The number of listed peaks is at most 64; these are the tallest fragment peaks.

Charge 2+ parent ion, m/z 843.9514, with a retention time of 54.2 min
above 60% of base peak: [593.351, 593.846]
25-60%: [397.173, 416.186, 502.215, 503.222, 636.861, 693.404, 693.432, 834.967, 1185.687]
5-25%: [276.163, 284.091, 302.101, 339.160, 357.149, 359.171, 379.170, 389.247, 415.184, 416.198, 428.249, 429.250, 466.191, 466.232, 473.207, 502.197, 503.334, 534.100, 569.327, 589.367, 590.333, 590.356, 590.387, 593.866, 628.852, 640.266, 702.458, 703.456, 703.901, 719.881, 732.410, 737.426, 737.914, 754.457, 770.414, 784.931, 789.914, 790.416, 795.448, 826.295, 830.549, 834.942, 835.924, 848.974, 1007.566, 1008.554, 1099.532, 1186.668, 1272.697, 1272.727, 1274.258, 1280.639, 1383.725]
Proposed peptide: (ac)-GDSLSPEEKLSLITR (confident)
Modifications: acetylation on the N-terminus
Theoretical neutral mass: 1685.8836 Da
Error: +2.8 ppm
Backbone bonds with an ion: 8 of 14
Stretches of unproven order: G1-S3, P6-E8, S11-L12, T14-R15
Fragment annotation:
276.163 → y2
284.091 → b3-H2O
302.101 → b3
389.247 → y3
397.173 → b4-H2O
415.184 → b4
502.215 → b5
589.367 → y5
593.351 → y10++
636.861 → y11++
693.404 → y12++
702.458 → y6
830.549 → y7
834.942 → precursor-H2O++
1185.687 → y10
1272.727 → y11
1280.639 → b12-H2O

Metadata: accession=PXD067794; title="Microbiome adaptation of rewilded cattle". The biological material was derived from Bos taurus. Sample conditions: material: feces; setting: rewilded free-ranging herd, forest and coastal foraging; extract: microbial cell protein, in-gel tryptic digest. The protease used was trypsin. Instrument: timsTOF Pro.